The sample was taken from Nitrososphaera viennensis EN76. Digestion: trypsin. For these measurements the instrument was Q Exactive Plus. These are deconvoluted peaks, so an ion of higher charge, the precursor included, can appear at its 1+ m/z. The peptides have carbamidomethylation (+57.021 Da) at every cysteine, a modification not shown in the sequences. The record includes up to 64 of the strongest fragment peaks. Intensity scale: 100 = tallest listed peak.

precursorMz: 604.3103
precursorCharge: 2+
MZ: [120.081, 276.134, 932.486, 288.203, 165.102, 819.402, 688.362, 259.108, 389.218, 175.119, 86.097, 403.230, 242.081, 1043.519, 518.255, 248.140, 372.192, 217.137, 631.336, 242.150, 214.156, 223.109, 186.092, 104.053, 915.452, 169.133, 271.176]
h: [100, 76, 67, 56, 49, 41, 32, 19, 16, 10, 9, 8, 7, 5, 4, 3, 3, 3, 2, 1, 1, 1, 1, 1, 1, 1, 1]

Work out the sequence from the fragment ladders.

Precursor m/z 604.3103 at 2+ works out to 1206.606 Da neutral mass.

Here is the y series, read from the C-terminus and starting from water plus a proton (19.018):
y1 175.119: +156.101 = R
y2 288.203: +113.084 = L/I
y3 403.230: +115.027 = D
y4 518.255: +115.025 = D
y5 631.336: +113.081 = L/I
y6 688.362: +57.026 = G
y7 819.402: +131.040 = M
y8 932.486: +113.084 = L/I
Remaining mass between the last y ion and MH+: 275.13 = a gap that fits F + Q, or K + M(+15.99) (order open)

b series, read from the N-terminus, starting from a proton (1.007):
b2 276.134: +275.127 = a gap that fits F + Q, or K + M(+15.99) (order open)
b3 389.218: +113.084 = L/I

Together the steps give <275.127>LMGLDDLR, with each open stretch written as its mass. Any L could be I.

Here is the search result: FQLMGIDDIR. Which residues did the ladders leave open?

275.127 Da is FQ, whose residues add up to 275.127.
Total: 1206.607 Da calculated, 1206.606 Da from the precursor.

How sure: 99%
Labelled peaks:
y1 175.119
y2 288.203
y3 403.230
y4 518.255
y5 631.336
y6 688.362
y7 819.402
y8 932.486
b2 276.134
b3 389.218
y2-NH3 271.176
y8-NH3 915.452
y9-NH3 1043.519
b2-NH3 259.108
b3-NH3 372.192
a2 248.140
int QL-CO 214.156
int QL 242.150
imm. L/I 86.097
imm. M 104.053
imm. F 120.081